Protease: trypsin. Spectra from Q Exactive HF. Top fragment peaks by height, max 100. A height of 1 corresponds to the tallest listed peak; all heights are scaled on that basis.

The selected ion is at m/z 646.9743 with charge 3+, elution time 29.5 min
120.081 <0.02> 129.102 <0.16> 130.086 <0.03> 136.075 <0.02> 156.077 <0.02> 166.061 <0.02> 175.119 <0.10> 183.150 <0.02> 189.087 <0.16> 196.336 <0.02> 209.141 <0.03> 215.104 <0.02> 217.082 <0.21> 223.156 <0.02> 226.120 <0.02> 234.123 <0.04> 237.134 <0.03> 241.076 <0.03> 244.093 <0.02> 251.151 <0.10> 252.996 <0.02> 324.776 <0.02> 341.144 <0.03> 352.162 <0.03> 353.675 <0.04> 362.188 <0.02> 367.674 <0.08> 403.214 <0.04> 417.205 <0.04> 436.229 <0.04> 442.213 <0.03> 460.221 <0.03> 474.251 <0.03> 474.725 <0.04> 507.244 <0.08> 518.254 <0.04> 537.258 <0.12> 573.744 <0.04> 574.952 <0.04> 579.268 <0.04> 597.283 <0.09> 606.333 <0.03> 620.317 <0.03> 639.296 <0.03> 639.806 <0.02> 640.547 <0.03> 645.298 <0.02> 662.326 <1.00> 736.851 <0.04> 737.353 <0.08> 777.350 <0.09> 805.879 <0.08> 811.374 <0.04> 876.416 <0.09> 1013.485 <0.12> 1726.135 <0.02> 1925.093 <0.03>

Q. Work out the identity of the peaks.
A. 175.119 y(1) +R, 436.229 y(3) +NF, 662.326 y(5) +PE, 777.350 y(6) +D, 876.416 y(7) +V, 1013.485 y(8) +H, 507.244 y(8)++, 736.851 y(12)++, 537.258 y(13)+++ +H, 574.952 y(14)+++ +L, 217.082 b(2) +SE, 639.296 b(11)++, 645.298 y(5)-NH3, 189.087 a(2), 209.141 internal HV-CO, 215.104 internal VD, 223.156 internal LH-CO, 237.134 internal HV, 241.076 internal HC, 244.093 internal EN, 251.151 internal LH, 341.144 internal PEN, 352.162 internal HVD, 460.221 internal CDKL, 120.081 imm F

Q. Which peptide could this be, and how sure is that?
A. SELHCDKLHVDPENFR (0.99)